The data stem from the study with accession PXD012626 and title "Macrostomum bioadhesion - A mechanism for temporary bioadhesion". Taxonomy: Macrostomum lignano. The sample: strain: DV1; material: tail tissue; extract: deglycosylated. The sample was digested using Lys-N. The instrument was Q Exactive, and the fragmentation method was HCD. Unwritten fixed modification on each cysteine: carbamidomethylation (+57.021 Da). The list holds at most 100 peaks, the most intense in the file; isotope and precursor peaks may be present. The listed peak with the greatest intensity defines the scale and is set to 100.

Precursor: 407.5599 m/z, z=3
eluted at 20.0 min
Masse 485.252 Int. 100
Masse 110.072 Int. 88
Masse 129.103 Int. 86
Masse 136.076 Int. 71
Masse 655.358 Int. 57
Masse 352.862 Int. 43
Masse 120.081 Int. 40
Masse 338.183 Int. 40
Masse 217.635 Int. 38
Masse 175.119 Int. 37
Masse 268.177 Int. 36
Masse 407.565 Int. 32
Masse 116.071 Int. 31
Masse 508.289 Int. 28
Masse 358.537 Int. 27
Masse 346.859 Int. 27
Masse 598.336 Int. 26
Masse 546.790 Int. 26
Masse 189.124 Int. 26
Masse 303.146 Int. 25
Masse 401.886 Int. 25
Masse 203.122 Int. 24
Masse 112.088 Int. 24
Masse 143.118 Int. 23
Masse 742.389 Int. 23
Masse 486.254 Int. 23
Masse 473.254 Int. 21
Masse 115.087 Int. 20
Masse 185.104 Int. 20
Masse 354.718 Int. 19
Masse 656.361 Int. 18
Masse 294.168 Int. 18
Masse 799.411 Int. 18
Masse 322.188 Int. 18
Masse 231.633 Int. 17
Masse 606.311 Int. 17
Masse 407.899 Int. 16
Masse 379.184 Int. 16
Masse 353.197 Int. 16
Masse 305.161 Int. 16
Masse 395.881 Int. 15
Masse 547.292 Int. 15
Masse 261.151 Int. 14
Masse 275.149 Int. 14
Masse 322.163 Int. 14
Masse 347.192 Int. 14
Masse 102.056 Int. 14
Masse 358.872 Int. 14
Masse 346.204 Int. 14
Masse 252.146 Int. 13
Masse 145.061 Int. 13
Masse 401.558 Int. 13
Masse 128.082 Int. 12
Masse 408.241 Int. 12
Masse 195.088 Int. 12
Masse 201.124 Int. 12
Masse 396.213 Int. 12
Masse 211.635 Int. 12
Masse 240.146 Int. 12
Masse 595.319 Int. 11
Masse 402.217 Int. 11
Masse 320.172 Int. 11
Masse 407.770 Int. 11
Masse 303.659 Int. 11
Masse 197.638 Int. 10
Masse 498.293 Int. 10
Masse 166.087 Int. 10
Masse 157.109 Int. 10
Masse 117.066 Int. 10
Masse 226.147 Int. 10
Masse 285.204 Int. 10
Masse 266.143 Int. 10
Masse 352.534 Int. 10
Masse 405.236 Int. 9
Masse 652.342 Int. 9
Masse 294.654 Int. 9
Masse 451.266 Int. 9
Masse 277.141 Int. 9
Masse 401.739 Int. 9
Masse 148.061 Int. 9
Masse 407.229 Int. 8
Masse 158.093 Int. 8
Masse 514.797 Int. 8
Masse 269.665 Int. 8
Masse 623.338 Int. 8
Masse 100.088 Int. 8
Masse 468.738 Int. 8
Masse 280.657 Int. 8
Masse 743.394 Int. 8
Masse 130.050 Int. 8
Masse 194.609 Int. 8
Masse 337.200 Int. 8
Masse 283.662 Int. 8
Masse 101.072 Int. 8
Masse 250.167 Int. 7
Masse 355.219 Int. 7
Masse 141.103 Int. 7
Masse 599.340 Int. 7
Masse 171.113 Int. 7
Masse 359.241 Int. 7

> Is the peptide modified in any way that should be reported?
No reportable modification.

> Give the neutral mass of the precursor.
Multiplying (m/z − 1.00728) by 3 gives a neutral mass of 1219.658 Da.

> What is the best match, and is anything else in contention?
KRHGSGLYRF
Reliability: 99%

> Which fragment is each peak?
166.087 = y1; 322.188 = y2; 485.252 = y3; 598.336 = y4; 655.358 = y5; 742.389 = y6; 799.411 = y7; 468.738 = y8^2+; 546.790 = y9^2+; 285.204 = b2; 211.635 = b3^2+; 240.146 = b4^2+; 283.662 = b5^2+; 623.338 = b6; 305.161 = y2-NH3; 268.177 = b2-NH3; 405.236 = b3-NH3; 203.122 = b3-NH3^2+; 231.633 = b4-NH3^2+; 275.149 = b5-NH3^2+; 606.311 = b6-NH3; 303.659 = b6-NH3^2+; 401.558 = precursor-H2O^3+; 401.886 = precursor-NH3^3+; 117.066 = int GS-CO; 143.118 = int GL-CO; 145.061 = int GS; 171.113 = int GL; 195.088 = int HG; 294.168 = int RH; 320.172 = int YR; 110.072 = immonium H; 112.088 = immonium R-NH3; 120.081 = immonium F; 136.076 = immonium Y; 402.217 = precursor-NH3^3+ M+1; 486.254 = y3 M+1; 547.292 = y9^2+ M+1; 599.340 = y4 M+1; 656.361 = y5 M+1; 743.394 = y6 M+1

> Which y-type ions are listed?
y1, y2, y3, y4, y5, y6, y7, y8 and y9.

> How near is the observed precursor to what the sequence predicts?
From the calculated m/z, 407.5598, an error of +0.4 ppm follows.